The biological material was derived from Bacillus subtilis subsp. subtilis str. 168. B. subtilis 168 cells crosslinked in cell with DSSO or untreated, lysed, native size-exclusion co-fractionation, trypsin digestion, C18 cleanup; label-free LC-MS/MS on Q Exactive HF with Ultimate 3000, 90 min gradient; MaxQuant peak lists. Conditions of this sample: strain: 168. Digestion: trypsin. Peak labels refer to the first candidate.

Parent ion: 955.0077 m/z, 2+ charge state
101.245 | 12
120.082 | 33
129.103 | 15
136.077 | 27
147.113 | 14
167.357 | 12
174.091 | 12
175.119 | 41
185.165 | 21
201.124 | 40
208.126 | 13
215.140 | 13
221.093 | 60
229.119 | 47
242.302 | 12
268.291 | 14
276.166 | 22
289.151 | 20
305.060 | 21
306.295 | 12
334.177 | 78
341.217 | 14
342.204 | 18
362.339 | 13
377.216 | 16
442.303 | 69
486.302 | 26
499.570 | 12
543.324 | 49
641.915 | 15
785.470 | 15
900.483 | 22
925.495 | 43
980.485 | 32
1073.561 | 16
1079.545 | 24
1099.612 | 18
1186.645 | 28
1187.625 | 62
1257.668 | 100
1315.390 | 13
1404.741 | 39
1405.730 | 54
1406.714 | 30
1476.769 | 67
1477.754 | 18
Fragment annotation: 334.177 -> b3; 1476.769 -> y14; 1187.625 -> y11; 221.093 -> b2; 1405.730 -> y13; 543.324 -> y5; 229.119 -> internal LD; 175.119 -> y1; 201.124 -> internal SL; 120.082 -> imm. F; 136.077 -> imm. Y; 486.302 -> y4; 276.166 -> y2; 900.483 -> y8; 341.217 -> internal GLVA; 215.140 -> internal IT
Candidate: YGLVAFASSLDQ[+0.9840]IGPITR
Match probability: 55%
Other possibilities: anything else (45%)